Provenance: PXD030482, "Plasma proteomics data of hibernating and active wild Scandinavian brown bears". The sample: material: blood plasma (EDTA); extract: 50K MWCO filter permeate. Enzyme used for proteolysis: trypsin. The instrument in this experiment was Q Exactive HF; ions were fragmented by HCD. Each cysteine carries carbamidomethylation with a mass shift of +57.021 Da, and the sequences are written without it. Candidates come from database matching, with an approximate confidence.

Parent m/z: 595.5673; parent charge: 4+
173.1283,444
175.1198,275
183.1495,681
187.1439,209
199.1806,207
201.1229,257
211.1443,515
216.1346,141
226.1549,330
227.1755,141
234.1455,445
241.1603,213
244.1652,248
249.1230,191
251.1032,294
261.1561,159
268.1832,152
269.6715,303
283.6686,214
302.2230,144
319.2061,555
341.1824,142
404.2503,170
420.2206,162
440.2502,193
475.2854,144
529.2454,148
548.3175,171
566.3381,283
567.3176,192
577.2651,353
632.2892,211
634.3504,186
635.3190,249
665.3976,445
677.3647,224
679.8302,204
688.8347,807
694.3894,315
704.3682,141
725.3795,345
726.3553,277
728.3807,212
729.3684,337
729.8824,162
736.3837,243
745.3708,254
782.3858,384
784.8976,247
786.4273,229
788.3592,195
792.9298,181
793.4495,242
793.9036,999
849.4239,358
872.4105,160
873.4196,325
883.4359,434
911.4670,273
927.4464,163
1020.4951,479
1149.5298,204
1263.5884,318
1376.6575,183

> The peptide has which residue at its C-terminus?
K (lysine).

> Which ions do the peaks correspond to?
234.1455 y(2), 404.2503 y(4), 475.2854 y(5), 635.3190 y(6), 782.3858 y(7), 883.4359 y(8), 1020.4951 y(9), 1149.5298 y(10), 1263.5884 y(11), 632.2892 y(11) 2+, 1376.6575 y(12), 688.8347 y(12) 2+, 745.3708 y(13) 2+, 793.9036 y(14) 2+, 226.1549 b(2), 566.3381 b(6), 283.6686 b(6) 2+, 665.3976 b(7), 793.4495 b(8), 216.1346 y(2)-H2O, 679.8302 y(12)-H2O 2+, 784.8976 y(14)-H2O 2+, 849.4239 y(15)-NH3 2+, 548.3175 b(6)-H2O, 173.1283 internal-LS-CO, 183.1495 internal-PI-CO, 199.1806 internal-IL-CO, 201.1229 internal-LS, 211.1443 internal-PI, 227.1755 internal-IL, 249.1230 internal-TF, 341.1824 internal-SPVG, 567.3176 internal-PILNE, 704.3682 internal-PILNEH

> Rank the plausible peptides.
PKSPVGVQPILNEHTFCAGLSK (prob. 0.99)

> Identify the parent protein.
Haptoglobin (A0A452S2W8, Ursus americanus), residues 264 to 285; it is shared, with other genes numbering 1.